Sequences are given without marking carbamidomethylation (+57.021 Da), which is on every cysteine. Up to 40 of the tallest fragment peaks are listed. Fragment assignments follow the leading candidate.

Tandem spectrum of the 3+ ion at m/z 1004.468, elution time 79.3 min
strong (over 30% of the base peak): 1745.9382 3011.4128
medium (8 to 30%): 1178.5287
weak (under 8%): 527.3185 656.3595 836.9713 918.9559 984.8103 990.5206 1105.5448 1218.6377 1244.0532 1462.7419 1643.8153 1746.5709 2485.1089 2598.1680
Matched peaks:
y18^2: 1178.5287
y19: 2485.1089
y20: 2598.1680
b5: 527.3185
b6: 656.3595
p: 3011.4128
Suggested sequence: ATQILEPYDCFFFEEPLHPELEMR (0.60)
Precursor neutral mass: 3010.382 Da

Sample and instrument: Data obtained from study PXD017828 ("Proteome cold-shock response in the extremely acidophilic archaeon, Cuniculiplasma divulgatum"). The biological material was derived from Cuniculiplasma divulgatum. The sample: strain: S5 (JCM 30642T); material: cells; medium: modified DSMZ medium 88. Protein cleavage by trypsin.